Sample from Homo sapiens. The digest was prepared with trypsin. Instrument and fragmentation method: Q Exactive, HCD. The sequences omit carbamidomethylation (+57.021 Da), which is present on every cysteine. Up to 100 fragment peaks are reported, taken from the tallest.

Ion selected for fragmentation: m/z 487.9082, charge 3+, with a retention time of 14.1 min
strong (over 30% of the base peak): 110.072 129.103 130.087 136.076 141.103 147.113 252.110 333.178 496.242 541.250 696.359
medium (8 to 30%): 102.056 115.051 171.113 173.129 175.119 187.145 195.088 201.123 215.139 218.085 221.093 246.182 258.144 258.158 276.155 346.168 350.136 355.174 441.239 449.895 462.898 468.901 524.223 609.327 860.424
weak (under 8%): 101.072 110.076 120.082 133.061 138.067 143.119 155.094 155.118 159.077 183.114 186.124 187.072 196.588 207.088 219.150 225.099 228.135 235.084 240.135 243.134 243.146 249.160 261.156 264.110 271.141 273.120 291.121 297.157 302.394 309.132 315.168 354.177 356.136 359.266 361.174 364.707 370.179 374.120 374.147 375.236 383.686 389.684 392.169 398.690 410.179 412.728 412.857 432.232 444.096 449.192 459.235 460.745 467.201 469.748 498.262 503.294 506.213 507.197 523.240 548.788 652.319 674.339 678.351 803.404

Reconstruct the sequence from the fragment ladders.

For precursor m/z 487.9082 and charge 3+: neutral mass 1460.703 Da.

y series read C-terminus first; origin at water plus a proton (19.018):
y1 147.113: +128.095 = K
y2 276.155: +129.042 = E
y3 333.178: +57.023 = G
y4 496.242: +163.064 = Y
y5 609.327: +113.085 = L/I
y6 696.359: +87.032 = S
Between the last y ion and the whole peptide (MH+): 765.35 = a gap of unknown composition

b series, reading in from the N-terminus, initial value a proton (1.007):
b2 252.110: +251.103 = a gap that fits H + N (order open)
b3 309.132: +57.022 = G
b4 410.179: +101.047 = T
b5 467.201: +57.022 = G
b6 524.223: +57.022 = G

Given the precursor mass, the b ion at 524.223 and the y ion at 696.359 break bonds that are 242.14 apart: a gap that fits E + L/I, or K + N (order open)

Partial sequence: [gap 251.103]GTGG[gap 242.14]SLYGEK. L stands for leucine or isoleucine, which have the same mass.

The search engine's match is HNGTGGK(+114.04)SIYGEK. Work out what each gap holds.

251.103: HN, 251.102 by calculation
242.14: K(+114.04), 242.138 by calculation
Total: 1460.701 Da calculated, 1460.703 Da from the precursor.

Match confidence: very high
Peak labels: imm. E 102.056; imm. H 110.072; internal GG 115.051; y1-H2O 129.103; y1-NH3 130.087; imm. Y 136.076; y1 147.113; internal GT 159.077; internal SI-CO 173.129; internal SI-H2O 183.114; internal GE 187.072; b4-H2O^2 196.588; internal SI 201.123; internal YG 221.093; b5-H2O^2 225.099; b2-NH3 235.084; b2 252.110; y2-H2O 258.144; internal NGT 273.120; y2 276.155; b3-H2O 291.121; b3 309.132; y3-H2O 315.168; y3 333.178; internal YGE 350.136; b7^2 383.686; b4-H2O 392.169; b4 410.179; b5-H2O 449.192; y7-H2O^2 460.745; b5 467.201; y7^2 469.748; y4 496.242; y8^2 498.262; b6-H2O 506.213; b6-NH3 507.197; b6 524.223; y5 609.327; y6-H2O 678.351; y6 696.359